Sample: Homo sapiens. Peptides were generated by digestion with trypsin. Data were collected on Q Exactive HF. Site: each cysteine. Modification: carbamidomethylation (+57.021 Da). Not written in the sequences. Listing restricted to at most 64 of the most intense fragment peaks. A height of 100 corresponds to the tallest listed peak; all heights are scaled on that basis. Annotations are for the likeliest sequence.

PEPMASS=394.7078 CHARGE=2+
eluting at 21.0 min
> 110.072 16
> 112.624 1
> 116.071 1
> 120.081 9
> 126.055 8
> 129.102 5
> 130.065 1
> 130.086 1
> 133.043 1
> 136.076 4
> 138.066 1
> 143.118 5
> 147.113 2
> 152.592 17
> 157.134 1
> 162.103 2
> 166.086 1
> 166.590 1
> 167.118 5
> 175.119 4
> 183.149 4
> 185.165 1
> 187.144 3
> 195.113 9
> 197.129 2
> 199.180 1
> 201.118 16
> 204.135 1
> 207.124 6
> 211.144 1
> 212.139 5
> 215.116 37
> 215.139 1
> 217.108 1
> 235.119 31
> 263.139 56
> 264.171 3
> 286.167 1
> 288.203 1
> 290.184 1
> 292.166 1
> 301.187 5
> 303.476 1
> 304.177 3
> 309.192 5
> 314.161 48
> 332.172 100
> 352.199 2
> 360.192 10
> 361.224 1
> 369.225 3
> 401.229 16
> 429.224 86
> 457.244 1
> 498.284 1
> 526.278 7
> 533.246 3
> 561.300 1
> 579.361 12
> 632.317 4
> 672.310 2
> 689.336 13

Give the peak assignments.
110.07 [immonium H] | 120.08 [immonium F] | 166.09 [y1] | 167.12 [int. PP-CO] | 195.11 [int. PP] | 207.12 [a2] | 215.12 [b4++] | 217.11 [b2-H2O] | 235.12 [b2] | 263.14 [y2] | 292.17 [int. PPP] | 304.18 [a3] | 314.16 [b3-H2O] | 332.17 [b3] | 360.19 [y3] | 401.23 [a4] | 429.22 [b4] | 457.24 [y4] | 498.28 [a5] | 526.28 [b5]

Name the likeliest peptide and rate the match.
HPPPPPF - good, 95%

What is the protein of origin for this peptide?
Proline-rich protein 4 (PRR4, Q16378), residues 82 to 88.

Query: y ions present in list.
y1, y2, y3 and y4.

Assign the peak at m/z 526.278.
The peak at m/z 526.278 is b5: the first 5 residues (HPPPP), charge 1+.